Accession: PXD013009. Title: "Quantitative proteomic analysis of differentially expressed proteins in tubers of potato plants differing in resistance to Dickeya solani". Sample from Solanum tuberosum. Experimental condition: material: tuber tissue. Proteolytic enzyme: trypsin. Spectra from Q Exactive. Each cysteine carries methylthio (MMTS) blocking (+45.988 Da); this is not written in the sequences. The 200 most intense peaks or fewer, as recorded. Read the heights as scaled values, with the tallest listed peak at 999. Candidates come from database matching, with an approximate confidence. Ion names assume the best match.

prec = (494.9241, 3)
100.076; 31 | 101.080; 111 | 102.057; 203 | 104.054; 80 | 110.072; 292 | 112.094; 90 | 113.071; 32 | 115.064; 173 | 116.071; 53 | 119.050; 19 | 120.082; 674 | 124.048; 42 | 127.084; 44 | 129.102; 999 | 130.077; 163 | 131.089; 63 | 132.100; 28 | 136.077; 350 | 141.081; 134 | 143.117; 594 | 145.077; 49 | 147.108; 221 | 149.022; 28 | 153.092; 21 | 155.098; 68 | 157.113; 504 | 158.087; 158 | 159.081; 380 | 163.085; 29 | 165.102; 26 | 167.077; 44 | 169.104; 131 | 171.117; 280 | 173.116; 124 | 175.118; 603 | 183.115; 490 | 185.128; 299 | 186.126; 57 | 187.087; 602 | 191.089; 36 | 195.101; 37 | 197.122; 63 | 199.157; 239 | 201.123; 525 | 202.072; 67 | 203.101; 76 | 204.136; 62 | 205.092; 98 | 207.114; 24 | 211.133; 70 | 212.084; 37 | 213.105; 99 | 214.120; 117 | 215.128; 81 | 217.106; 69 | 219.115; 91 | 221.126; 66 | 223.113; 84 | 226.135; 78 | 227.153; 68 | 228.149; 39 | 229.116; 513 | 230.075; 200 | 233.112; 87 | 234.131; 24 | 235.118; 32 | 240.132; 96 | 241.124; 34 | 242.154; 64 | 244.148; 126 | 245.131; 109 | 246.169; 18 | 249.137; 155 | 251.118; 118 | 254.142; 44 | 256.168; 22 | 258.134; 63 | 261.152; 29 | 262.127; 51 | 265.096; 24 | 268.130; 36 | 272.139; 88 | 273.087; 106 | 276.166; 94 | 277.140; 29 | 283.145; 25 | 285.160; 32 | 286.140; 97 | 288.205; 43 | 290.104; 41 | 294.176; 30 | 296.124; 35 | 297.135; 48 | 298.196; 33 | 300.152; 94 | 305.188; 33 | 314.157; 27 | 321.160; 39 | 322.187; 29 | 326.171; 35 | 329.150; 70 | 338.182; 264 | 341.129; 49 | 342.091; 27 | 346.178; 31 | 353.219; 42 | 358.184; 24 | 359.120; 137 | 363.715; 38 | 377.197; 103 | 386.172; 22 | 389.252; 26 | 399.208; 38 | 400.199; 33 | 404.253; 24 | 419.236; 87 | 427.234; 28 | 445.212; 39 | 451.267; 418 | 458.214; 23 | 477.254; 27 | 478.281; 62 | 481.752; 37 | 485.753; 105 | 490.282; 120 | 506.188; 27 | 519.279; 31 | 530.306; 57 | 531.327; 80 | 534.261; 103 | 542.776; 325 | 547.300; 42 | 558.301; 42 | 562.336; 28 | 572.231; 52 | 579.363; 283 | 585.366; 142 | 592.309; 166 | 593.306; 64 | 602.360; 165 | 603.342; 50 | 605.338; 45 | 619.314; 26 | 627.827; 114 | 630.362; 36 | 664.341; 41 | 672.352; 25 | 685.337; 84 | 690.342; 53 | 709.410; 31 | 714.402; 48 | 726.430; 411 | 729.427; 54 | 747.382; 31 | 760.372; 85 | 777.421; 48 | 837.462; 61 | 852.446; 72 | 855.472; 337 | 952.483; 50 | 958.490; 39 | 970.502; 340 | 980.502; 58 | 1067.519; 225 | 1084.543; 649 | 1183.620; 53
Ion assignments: 175.118 is y1 +R, 338.182 is y2 +Y, 451.267 is y3 +L, 226.135 is y3++, 579.363 is y4 +K, 726.430 is y5 +F, 363.715 is y5++, 855.472 is y6 +E, 970.502 is y7 +D, 485.753 is y7++, 1084.543 is y8 +N, 542.776 is y8++, 1183.620 is y9 +V, 592.309 is y9++, 627.827 is y10++ +A, 685.337 is y11++ +D, 229.116 is b2 +LD, 300.152 is b3 +A, 321.160 is y2-NH3, 562.336 is y4-NH3, 709.410 is y5-NH3, 837.462 is y6-H2O, 419.236 is y6-H2O++, 952.483 is y7-H2O, 1067.519 is y8-NH3, 534.261 is y8-NH3++, 619.314 is y10-NH3++, 201.123 is a2, 286.140 is internal DAV, 359.120 is internal NDE, 389.252 is internal FKL, 506.188 is internal NDEF, 120.082 is imm F, 136.077 is imm Y
Likeliest peptide: LDAVNDEFKLYR
Reliability: 0.99
Formula: C67H103N17O21 | Calculated monoisotopic mass: 1481.7514 Da | Precursor error: -0.7 ppm | Explained intensity: 37% | Neutral mass: 1481.750 Da